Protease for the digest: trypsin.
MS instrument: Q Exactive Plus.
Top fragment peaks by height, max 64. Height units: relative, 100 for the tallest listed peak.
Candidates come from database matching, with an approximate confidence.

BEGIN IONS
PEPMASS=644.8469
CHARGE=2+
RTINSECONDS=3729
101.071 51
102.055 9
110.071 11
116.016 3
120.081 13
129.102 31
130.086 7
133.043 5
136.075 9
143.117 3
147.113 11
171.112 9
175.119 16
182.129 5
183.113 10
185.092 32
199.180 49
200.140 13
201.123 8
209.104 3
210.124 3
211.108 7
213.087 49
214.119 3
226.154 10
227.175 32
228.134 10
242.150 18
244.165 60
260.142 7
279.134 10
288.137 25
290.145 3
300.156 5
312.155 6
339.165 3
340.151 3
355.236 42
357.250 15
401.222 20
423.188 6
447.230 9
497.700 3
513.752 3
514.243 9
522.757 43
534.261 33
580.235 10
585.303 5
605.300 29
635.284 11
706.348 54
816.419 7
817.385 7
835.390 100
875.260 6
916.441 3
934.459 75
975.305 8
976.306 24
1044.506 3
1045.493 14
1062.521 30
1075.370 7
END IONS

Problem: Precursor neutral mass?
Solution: It comes to 1287.679 Da, via (m/z − 1.00728) × 2.

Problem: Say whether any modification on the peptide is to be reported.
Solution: No, none to report.

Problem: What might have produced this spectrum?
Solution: LLQVETASNSAR
Confidence in the match: very high, 99%

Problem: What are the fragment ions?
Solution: imm. Q (101.071), imm. E (102.055), y_1 (175.119), a_2 (199.180), int QV-CO (200.140), b_2 (227.175), int QV (228.134), int LQ (242.150), b_3 (355.236), y_4 (447.230), y_10-H2O++ (522.757), y_5 (534.261), y_6 (605.300), y_7 (706.348), y_8-H2O (817.385), y_8 (835.390), y_9-H2O (916.441), y_9 (934.459), y_10-H2O (1044.506), y_10-NH3 (1045.493), y_10 (1062.521)

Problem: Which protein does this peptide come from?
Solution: Nuclear mitotic apparatus protein 1 (Numa1, E9Q7G0, Mus musculus), residues 1267 to 1278.

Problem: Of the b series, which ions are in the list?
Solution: b2 and b3.

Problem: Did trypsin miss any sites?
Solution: No, none.